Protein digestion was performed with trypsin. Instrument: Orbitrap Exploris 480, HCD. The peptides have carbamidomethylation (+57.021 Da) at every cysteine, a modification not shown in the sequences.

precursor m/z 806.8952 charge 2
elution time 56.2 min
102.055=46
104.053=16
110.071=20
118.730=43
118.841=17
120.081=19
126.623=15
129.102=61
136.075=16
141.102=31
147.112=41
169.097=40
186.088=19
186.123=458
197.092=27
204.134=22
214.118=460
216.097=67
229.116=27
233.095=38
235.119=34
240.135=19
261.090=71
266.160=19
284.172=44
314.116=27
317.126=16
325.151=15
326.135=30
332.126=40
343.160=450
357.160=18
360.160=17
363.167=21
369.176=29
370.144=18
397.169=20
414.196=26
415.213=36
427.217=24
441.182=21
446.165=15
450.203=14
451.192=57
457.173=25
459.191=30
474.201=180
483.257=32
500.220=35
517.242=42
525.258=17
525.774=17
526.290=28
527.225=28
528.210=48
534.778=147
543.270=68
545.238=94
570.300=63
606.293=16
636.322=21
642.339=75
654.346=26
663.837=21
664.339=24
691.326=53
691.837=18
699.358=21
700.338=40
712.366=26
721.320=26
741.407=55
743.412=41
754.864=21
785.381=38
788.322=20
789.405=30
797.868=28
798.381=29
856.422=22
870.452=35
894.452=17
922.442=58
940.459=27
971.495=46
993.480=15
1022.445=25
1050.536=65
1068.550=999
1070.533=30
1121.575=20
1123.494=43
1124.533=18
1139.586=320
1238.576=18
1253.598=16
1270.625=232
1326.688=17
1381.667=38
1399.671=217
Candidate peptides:
* NVEMAPTEVVQMHK (near certain)
Elemental formula: C68H113N19O22S2
Error: +0.6 ppm
Precursor neutral mass: 1611.776 Da
Order not shown by the fragments: N1-V2
Fragment matches: y(1) at 147.112, y(2) at 284.172, y(3) at 415.213, y(4) at 543.270, y(5) at 642.339, y(6) at 741.407, y(7) at 870.452, y(8) at 971.495, y(9) at 1068.550, y(9)^2 at 534.778, y(10) at 1139.586, y(10)^2 at 570.300, y(11) at 1270.625, y(12) at 1399.671, y(12)^2 at 700.338, b(2) at 214.118, b(3) at 343.160, b(4) at 474.201, b(5) at 545.238, y(1)-18 at 129.102, y(2)-18 at 266.160, y(4)-18 at 525.258, y(7)-17^2 at 427.217, y(9)-18 at 1050.536, y(9)-18^2 at 525.774, y(10)-18 at 1121.575, y(11)-17 at 1253.598, y(12)-18 at 1381.667, y(12)-18^2 at 691.326, b(2)-17 at 197.092, b(3)-18 at 325.151, b(3)-17 at 326.135, b(4)-17 at 457.173, b(5)-18 at 527.225, b(5)-17 at 528.210, a(2) at 186.123, a(5) at 517.242, precursor-17^2 at 798.381, int AP-28 at 141.102, int AP at 169.097, int VE at 229.116, int EM-28 at 233.095, int EM at 261.090, int EMA-18 at 314.116, int EMA at 332.126, int VEM at 360.160, int PTEVV at 526.290, int PTEVVQ at 654.346, immonium E at 102.055, immonium M at 104.053, immonium H at 110.071